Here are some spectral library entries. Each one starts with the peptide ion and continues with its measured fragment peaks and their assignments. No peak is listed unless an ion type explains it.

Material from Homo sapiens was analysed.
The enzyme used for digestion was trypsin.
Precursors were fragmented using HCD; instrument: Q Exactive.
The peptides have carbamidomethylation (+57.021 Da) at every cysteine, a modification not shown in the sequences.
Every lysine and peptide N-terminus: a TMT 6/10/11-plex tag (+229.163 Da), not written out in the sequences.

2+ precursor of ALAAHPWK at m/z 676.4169
110.072 (0.358) immonium H
209.104 (0.034) AH internal
230.171 (1.000) intact tag
235.119 (0.080) HP internal
273.212 (0.139) a1
301.208 (0.282) b1
376.277 (0.548) y1
386.299 (0.073) a2
414.292 (0.267) b2
457.338 (0.035) a3
485.329 (0.512) b3
556.367 (0.626) b4
562.357 (0.181) y2
659.409 (0.969) y3
665.432 (0.236) a5
693.429 (0.326) b5
778.458 (0.075) y4-H2O
796.469 (0.066) y4
867.505 (0.054) y5
938.546 (0.069) y6
Confidence: 0.99

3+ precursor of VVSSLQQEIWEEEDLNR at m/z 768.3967
101.071 (0.332) immonium Q
102.055 (0.403) immonium E
159.091 (0.437) immonium W
175.119 (0.489) y1
230.170 (1.000) intact tag
402.246 (0.191) y3
517.267 (0.178) y4
584.361 (0.223) b4-H2O
602.372 (0.460) b4
646.309 (0.160) y5
715.457 (0.348) b5
775.360 (0.215) y6
843.514 (0.336) b6
904.400 (0.249) y7
1090.477 (0.417) y8
1100.610 (0.188) b8
Confidence: 0.99

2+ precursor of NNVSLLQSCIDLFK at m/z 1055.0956
120.081 (0.073) immonium F
230.171 (1.000) intact tag
344.214 (0.134) b1
376.276 (0.324) y1
458.256 (0.261) b2
523.347 (0.153) y2
529.330 (0.158) a3
557.326 (0.217) b3
636.429 (0.290) y3
644.357 (0.289) b4
729.449 (0.069) a5
739.437 (0.080) b5-H2O
751.454 (0.115) y4
757.443 (0.228) b5
870.527 (0.179) b6
998.587 (0.132) b7
1024.565 (0.065) y6
1046.583 (0.090) p-NH3^2+
1111.609 (0.151) y7
1239.674 (0.081) y8
1352.735 (0.070) y9
1473.757 (0.081) b11
1552.860 (0.072) y11
Confidence: 0.99